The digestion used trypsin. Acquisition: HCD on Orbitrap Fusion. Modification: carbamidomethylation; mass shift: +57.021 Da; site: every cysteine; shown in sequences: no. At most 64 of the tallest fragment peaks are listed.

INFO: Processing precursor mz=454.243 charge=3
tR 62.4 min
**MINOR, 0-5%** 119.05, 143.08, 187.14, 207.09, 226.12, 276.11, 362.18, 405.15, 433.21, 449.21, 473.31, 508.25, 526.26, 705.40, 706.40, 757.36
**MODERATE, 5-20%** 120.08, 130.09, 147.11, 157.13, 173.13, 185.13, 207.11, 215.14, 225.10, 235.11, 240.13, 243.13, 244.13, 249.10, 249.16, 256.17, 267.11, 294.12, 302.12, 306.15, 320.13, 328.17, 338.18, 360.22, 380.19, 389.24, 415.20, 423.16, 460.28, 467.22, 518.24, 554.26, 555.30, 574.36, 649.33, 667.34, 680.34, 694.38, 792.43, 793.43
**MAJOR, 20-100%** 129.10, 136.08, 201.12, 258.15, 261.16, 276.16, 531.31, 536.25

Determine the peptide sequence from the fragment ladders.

Precursor m/z 454.243, charge 3+, neutral mass 1359.707 Da.

Reading from the C-terminal end, the y series starts at water plus a proton (19.018):
y1 147.11: +128.09 = K
y2 276.16: +129.05 = E
y3 389.24: +113.08 = L/I
y4 460.28: +71.04 = A
y5 531.31: +71.03 = A
y6 694.38: +163.07 = Y
MH+ - last y ion: 666.33 = a gap of unknown composition

b series | from N-terminus | start H+ (1.007):
b2 243.13: +242.12 = a gap that could be E + L/I, or K + N
b3 380.19: +137.06 = H
b4 467.22: +87.03 = S
b5 554.26: +87.04 = S
b6 667.34: +113.08 = L/I

Partial sequence: (242.12 Da)HSSLYAALEK. L stands for leucine or isoleucine, which have the same mass.

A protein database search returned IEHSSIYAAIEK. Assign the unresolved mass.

IE weighs 242.127, for the gap of 242.12.
Whole peptide: calculated 1359.703 Da, measured 1359.707.

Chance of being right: 99%
Peak annotations: [(129.10, "y1-H2O+"), (130.09, "y1-NH3+"), (136.08, "immonium Y"), (143.08, "internal AA"), (147.11, "y1+"), (157.13, "internal AI-CO"), (185.13, "internal AI"), (207.09, "internal HS-H2O"), (207.11, "internal YA-CO"), (215.14, "a2+"), (225.10, "internal HS"), (235.11, "internal YA"), (243.13, "b2+"), (249.10, "internal EH-H2O"), (256.17, "internal AAI"), (258.15, "y2-H2O+"), (267.11, "internal EH"), (276.16, "y2+"), (306.15, "internal YAA"), (362.18, "b3-H2O+"), (380.19, "b3+"), (389.24, "y3+"), (449.21, "b4-H2O+"), (460.28, "y4+"), (467.22, "b4+"), (526.26, "a5+"), (531.31, "y5+"), (536.25, "b5-H2O+"), (554.26, "b5+"), (649.33, "b6-H2O+"), (667.34, "b6+"), (694.38, "y6+")]
Likely also present: ISMTLVNK (2+), giving b2+ 201.12, y2+ 261.16, y3+ 360.22, b4+ 433.21, y4+ 473.31, y5+ 574.36, y6+ 705.40, y7+ 792.43